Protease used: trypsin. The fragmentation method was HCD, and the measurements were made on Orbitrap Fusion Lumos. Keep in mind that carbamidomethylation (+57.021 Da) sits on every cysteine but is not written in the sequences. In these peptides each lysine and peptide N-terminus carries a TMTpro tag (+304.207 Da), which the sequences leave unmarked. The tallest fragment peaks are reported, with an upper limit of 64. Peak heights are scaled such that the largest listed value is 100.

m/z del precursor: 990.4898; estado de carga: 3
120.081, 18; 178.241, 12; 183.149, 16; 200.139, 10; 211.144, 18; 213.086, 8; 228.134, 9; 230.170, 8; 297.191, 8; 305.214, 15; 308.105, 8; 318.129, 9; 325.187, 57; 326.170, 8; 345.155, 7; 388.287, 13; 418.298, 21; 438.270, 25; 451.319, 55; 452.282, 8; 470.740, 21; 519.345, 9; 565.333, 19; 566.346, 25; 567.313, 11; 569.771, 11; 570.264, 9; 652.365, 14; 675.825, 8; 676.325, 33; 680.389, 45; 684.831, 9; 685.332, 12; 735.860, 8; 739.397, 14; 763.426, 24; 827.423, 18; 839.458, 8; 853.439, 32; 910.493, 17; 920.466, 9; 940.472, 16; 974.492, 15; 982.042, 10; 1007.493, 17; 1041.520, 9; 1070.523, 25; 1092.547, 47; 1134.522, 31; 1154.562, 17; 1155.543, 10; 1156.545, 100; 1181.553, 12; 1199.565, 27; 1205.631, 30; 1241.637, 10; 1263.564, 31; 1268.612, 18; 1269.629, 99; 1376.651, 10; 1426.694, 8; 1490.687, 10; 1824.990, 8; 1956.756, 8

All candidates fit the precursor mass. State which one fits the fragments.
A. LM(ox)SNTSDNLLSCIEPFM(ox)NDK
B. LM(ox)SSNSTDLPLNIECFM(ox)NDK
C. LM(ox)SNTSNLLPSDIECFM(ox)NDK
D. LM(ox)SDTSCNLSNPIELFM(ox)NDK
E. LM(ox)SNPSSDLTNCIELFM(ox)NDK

Result: B, LM(ox)SSNSTDLPLNIECFM(ox)NDK. Match counts for b and y ions: 8 for A, 18 for B, 11 for C, 8 for D and 8 for E.

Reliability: near certain
Assigned peaks:
120.081 → imm. F
183.149 → internal LP-CO
200.139 → internal LN-CO
211.144 → internal LP
228.134 → internal LN
305.214 → intact tag
308.105 → internal CF
325.187 → internal PLN
326.170 → internal DLP
418.298 → b1
438.270 → internal LPLN
451.319 → y1
565.333 → b2
566.346 → y2
567.313 → internal PLNIE
652.365 → b3
680.389 → y3
739.397 → b4
763.426 → y4-CH4SO
827.423 → y4
853.439 → b5
910.493 → y5-CH4SO
940.472 → b6
974.492 → y5
1041.520 → b7
1070.523 → y6-CH4SO
1092.547 → b8-CH4SO
1134.522 → y6
1156.545 → b8
1199.565 → y7-CH4SO
1205.631 → b9-CH4SO
1241.637 → a9
1263.564 → y7
1269.629 → b9
1376.651 → y8
1426.694 → y9-CH4SO
1490.687 → y9